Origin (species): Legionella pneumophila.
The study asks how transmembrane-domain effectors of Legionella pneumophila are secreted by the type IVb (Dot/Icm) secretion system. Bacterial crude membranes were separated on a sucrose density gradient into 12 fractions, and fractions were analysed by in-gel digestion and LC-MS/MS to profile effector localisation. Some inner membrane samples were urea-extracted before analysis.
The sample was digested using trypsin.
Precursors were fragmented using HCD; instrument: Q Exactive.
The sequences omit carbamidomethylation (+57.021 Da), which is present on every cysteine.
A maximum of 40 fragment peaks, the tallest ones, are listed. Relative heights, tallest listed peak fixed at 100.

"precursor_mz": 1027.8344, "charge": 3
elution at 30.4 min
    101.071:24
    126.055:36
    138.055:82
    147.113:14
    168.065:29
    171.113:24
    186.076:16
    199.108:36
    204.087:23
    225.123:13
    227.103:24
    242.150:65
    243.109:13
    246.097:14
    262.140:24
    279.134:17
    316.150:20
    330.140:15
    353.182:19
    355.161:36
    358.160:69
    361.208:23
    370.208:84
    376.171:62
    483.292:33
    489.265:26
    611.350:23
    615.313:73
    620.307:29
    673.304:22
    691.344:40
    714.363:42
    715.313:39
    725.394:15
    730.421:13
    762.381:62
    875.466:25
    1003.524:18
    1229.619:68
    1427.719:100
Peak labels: [(147.113, "y1 +K"), (262.140, "y2 +D"), (361.208, "y3 +V"), (489.265, "y4 +Q"), (620.307, "y5 +M"), (691.344, "y6 +A"), (762.381, "y7 +A"), (875.466, "y8 +I"), (1003.524, "y9 +Q"), (1229.619, "y11 +PE"), (615.313, "y11^2"), (1427.719, "y13 +PT"), (714.363, "y13^2"), (242.150, "b2 +IQ"), (370.208, "b3 +Q"), (483.292, "b4 +L"), (611.350, "b5 +Q"), (725.394, "b6 +N"), (225.123, "b2-NH3"), (353.182, "b3-NH3"), (171.113, "int. PT-CO"), (199.108, "int. PT"), (227.103, "int. EP"), (243.109, "int. QN"), (330.140, "int. QNS"), (355.161, "int. PEQ"), (101.071, "imm. Q")]
Putative peptide: IQQLQNSQGQSNQAEPTPEQIAAMQVDK
Confidence: 99%
Modifications: none | Elemental formula: C127H209N39O48S | Calculated mass: 3080.4833 Da | Precursor mass error: -0.6 ppm | Cleavages seen: 16 of 27 | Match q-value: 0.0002 | Precursor neutral mass: 3080.481 Da | Cleavage: one end was not made by the enzyme | Residues whose order the peaks leave open: I1-Q2, S7-E15, P16-T17, P18-E19